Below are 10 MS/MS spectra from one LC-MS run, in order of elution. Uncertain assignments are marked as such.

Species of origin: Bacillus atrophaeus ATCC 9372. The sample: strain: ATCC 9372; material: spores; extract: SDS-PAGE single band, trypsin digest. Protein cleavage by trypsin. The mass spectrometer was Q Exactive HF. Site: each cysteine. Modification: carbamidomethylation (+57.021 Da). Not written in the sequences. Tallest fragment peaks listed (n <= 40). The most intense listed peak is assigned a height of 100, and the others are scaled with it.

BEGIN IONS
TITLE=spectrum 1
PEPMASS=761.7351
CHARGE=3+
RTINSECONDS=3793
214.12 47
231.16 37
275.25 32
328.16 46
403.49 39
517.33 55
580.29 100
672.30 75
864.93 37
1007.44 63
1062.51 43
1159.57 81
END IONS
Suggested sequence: VNNILKAPEGSPSDVEDIKEK at M+1
Estimated confidence: 0.90
Next best: -
Mods: none | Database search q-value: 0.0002 | Taxon: Bacillus atrophaeus | Observed mass: 2282.183 Da (M+1 peak)
Labelled peaks: {"517.33": "y4", "1062.51": "y9", "1159.57": "y10 +P", "580.29": "y10 2+", "864.93": "y16 2+", "214.12": "b2 +VN", "328.16": "b3 +N"}

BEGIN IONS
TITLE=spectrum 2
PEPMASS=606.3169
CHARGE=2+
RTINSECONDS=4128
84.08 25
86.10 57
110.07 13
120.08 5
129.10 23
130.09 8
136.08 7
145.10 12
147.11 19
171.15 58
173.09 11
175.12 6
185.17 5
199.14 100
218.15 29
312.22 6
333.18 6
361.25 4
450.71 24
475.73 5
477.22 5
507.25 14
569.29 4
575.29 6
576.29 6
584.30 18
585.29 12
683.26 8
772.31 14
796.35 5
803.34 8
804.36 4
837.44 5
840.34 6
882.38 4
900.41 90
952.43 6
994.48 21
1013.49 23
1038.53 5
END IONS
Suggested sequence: VVIPSTPYDAK with a sodium ion in place of a proton (+21.982 Da); the site is not settled
Estimated confidence: 0.90
Next best: -
Taxon: Bacillus atrophaeus | Observed mass: 1210.619 Da
Labelled peaks: {"147.11": "y1 +K", "218.15": "y2 +A", "900.41": "y8", "450.71": "y8 2+", "1013.49": "y9 +I", "507.25": "y9 2+", "199.14": "b2 +VV", "312.22": "b3 +I", "994.48": "b9", "129.10": "y1-H2O", "130.09": "y1-NH3", "171.15": "a2", "683.26": "int. PSTPYD(+21.98)", "84.08": "imm(K-NH3)", "86.10": "imm(L/I)", "136.08": "imm(Y)"}

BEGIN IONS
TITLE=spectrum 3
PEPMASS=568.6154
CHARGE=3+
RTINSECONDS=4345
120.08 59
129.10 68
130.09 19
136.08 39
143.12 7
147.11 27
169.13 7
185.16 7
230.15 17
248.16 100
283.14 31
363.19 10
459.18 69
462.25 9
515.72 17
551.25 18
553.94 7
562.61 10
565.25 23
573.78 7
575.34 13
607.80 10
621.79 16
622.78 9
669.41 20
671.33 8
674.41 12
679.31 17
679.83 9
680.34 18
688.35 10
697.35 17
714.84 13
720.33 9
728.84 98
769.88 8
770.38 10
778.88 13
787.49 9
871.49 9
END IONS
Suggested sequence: FYNKNPDLVLVDTK + a calcium ion in place of two protons (+37.947 Da) (site open)
Estimated confidence: 0.90
Next best: -
Taxon: Bacillus atrophaeus | Observed mass: 1702.824 Da
Labelled peaks: {"147.11": "y1 +K", "248.16": "y2 +T", "363.19": "y3 +D", "462.25": "y4 +V", "575.34": "y5 +L", "674.41": "y6 +V", "787.49": "y7 +L", "697.35": "y12 2+", "778.88": "y13 2+ +Y", "459.18": "b7 2+", "515.72": "b8 2+ +L", "565.25": "b9 2+ +V", "621.79": "b10 2+ +L", "671.33": "b11 2+ +V", "728.84": "b12 2+ +D", "129.10": "y1-H2O", "130.09": "y1-NH3", "230.15": "y2-H2O", "688.35": "y12-H2O 2+", "769.88": "y13-H2O 2+", "720.33": "b12-NH3 2+", "283.14": "a2", "562.61": "p-H2O 3+", "120.08": "imm(F)", "136.08": "imm(Y)", "770.38": "y13-H2O 2+ M+1"}

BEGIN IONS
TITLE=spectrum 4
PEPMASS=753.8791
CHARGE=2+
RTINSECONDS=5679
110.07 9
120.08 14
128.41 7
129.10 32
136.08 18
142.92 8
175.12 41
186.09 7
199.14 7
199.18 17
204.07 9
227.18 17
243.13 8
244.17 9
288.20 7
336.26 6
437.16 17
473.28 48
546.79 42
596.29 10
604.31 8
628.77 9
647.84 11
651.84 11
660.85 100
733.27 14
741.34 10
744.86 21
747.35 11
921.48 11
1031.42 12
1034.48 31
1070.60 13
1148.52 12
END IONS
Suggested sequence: unknown
Observed mass: 1505.744 Da

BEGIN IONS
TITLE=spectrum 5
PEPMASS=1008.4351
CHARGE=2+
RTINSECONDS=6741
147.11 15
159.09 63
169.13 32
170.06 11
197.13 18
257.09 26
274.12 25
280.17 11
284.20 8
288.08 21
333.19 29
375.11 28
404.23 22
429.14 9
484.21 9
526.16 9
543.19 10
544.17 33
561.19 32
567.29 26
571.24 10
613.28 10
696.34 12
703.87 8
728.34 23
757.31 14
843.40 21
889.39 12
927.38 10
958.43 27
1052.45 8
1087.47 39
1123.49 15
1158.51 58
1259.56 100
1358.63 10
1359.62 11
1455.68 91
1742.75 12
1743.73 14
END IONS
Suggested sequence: WSN(+0.98)GDPVTAEDFEYAWK
Estimated confidence: 0.95
Next best: -
Mods: deamidation on N3 | Precursor mass error: -1.4 ppm | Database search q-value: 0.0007 | Taxon: Bacillus atrophaeus | Observed mass: 2014.856 Da
Labelled peaks: {"147.11": "y1 +K", "333.19": "y2 +W", "404.23": "y3 +A", "567.29": "y4 +Y", "696.34": "y5 +E", "843.40": "y6 +F", "958.43": "y7 +D", "1087.47": "y8 +E", "1158.51": "y9 +A", "1259.56": "y10 +T", "1358.63": "y11 +V", "1455.68": "y12 +P", "728.34": "y12 2+", "1742.75": "y15 +N(+0.98)GD", "274.12": "b2 +WS", "561.19": "b5 +N(+0.98)GD", "757.31": "b7 +PV", "429.14": "b4-NH3", "543.19": "b5-H2O", "544.17": "b5-NH3", "169.13": "int. PV-CO", "197.13": "int. PV", "288.08": "int. N(+0.98)GD", "375.11": "int. SN(+0.98)GD", "613.28": "int. PVTAED", "159.09": "imm(W)"}

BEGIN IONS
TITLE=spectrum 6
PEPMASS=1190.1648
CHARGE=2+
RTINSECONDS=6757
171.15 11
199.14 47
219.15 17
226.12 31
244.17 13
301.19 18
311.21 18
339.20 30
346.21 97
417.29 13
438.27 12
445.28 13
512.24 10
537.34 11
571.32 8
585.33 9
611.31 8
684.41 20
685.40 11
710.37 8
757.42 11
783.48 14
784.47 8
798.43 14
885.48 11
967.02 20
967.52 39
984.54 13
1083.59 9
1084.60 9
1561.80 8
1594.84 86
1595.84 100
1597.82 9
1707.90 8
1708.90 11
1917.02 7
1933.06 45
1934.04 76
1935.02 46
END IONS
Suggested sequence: VVFVPGALPGEEVVVQATNVQPK at M+2
Estimated confidence: 0.90
Next best: -
Mods: none | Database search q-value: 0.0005 | Taxon: Bacillus atrophaeus | Observed mass: 2378.315 Da (M+2 peak)
Labelled peaks: {"244.17": "y2 +PK", "585.33": "y5 +NVQ", "757.42": "y7 +AT", "885.48": "y8 +Q", "984.54": "y9 +V", "1594.84": "y15", "967.02": "y19 2+", "199.14": "b2 +VV", "346.21": "b3 +F", "445.28": "b4 +V", "783.48": "b8", "967.52": "y9-NH3", "171.15": "a2", "417.29": "a4", "226.12": "int. QP", "339.20": "int. PGAL", "512.24": "int. PGEEV", "611.31": "int. PGEEVV", "1595.84": "y15 M+1"}

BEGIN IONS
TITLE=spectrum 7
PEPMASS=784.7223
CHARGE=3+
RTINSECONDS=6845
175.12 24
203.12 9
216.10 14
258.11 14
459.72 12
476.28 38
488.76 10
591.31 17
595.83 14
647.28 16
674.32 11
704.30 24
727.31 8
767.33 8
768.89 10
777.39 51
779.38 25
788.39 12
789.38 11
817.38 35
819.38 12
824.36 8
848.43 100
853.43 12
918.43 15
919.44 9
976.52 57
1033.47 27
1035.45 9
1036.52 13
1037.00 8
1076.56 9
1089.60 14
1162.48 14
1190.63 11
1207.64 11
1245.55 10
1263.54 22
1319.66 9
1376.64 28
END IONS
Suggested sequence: M(+15.99)FE(-18.01)QLGITDETLKAWDSITR
Estimated confidence: 0.80
Next best: -
Observed mass: 2351.145 Da
Labelled peaks: {"175.12": "y1 +R", "476.28": "y4 +SIT", "591.31": "y5 +D", "777.39": "y6 +W", "848.43": "y7 +A", "976.52": "y8 +K", "488.76": "y8 2+", "1089.60": "y9 +L", "1190.63": "y10 +T", "595.83": "y10 2+", "853.43": "y15 2+", "647.28": "b5", "704.30": "b6 +G", "817.38": "b7 +I", "918.43": "b8 +T", "1033.47": "b9 +D", "1263.54": "b11 +ET", "1376.64": "b12 +L", "788.39": "b14 2+ +KA", "1245.55": "b11-H2O", "779.38": "b14-H2O 2+"}

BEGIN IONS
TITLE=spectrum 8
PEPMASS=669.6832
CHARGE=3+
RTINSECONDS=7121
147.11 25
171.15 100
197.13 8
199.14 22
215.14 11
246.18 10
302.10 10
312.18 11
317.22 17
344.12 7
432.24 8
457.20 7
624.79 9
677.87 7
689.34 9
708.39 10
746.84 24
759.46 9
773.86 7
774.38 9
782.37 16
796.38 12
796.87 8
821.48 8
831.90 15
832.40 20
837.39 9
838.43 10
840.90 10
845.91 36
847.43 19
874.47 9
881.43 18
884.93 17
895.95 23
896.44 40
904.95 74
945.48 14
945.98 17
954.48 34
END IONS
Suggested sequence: VVDNNIVVLEDLTLDAVK, carrying a calcium ion in place of two protons (+37.947 Da) at an undetermined site
Estimated confidence: 0.90
Next best: -
Taxon: Bacillus atrophaeus | Observed mass: 2006.028 Da
Labelled peaks: {"147.11": "y1 +K", "246.18": "y2 +V", "317.22": "y3 +A", "432.24": "y4 +D", "759.46": "y7 +LTL", "847.43": "y15 2+", "904.95": "y16 2+ +D", "954.48": "y17 2+ +V", "199.14": "b2 +VV", "838.43": "y15-H2O 2+", "895.95": "y16-H2O 2+", "896.44": "y16-NH3 2+", "945.48": "y17-H2O 2+", "945.98": "y17-NH3 2+", "171.15": "a2", "197.13": "int. LT-H2O", "215.14": "int. LT", "344.12": "int. DNN", "457.20": "int. DNNI"}

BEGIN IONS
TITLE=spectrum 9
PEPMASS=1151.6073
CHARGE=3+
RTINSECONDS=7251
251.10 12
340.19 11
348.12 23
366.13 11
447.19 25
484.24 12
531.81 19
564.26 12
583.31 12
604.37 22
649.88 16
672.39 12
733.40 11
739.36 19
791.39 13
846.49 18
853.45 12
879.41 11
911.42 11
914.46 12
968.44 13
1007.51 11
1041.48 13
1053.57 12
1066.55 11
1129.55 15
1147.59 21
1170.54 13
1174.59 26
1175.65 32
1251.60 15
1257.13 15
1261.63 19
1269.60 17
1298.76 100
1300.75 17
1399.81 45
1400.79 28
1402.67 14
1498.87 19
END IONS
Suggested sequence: DYSVVNLDKLNGFAEGTEVTPELLLETGVISK at M+2
Estimated confidence: 0.90
Next best: -
Mods: none | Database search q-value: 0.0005 | Taxon: Bacillus atrophaeus | Observed mass: 3451.800 Da (M+2 peak)
Labelled peaks: {"604.37": "y6", "733.40": "y7 +E", "846.49": "y8 +L", "1298.76": "y12", "649.88": "y12 2+", "1399.81": "y13 +T", "1498.87": "y14 +V", "366.13": "b3 +DYS", "564.26": "b5 +VV", "791.39": "b7 +NL", "1147.59": "b10 +DKL", "1261.63": "b11 +N", "348.12": "b3-H2O", "447.19": "b4-H2O", "968.44": "b18-NH3 2+", "251.10": "a2", "340.19": "int. PEL"}

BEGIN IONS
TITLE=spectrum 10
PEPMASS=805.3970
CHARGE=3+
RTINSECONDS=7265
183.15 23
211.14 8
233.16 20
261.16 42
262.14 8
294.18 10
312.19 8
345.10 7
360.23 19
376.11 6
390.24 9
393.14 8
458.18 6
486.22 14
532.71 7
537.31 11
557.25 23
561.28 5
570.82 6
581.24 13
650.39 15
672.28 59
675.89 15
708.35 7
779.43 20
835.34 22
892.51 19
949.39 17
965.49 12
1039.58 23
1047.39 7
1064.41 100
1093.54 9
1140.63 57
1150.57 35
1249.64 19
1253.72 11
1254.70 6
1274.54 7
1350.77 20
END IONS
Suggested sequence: M(+15.99)GWLAD(-18.01)YNDPITFLELFKDK
Estimated confidence: 0.35
Next best: -
Observed mass: 2413.169 Da
Labelled peaks: {"262.14": "y2 +DK", "537.31": "y4 +FK", "650.39": "y5 +L", "779.43": "y6 +E", "892.51": "y7 +L", "1039.58": "y8 +F", "1140.63": "y9 +T", "570.82": "y9 2+", "1253.72": "y10 +I", "1350.77": "y11 +P", "675.89": "y11 2+", "672.28": "b6", "835.34": "b7 +Y", "949.39": "b8 +N", "1064.41": "b9 +D", "1274.54": "b11 +PI", "486.22": "b4-H2O", "557.25": "b5-H2O", "1047.39": "b9-NH3", "183.15": "int. PI-CO", "211.14": "int. PI", "233.16": "int. FL-CO", "261.16": "int. FL", "294.18": "int. PIT-H2O", "312.19": "int. PIT", "393.14": "int. YND"}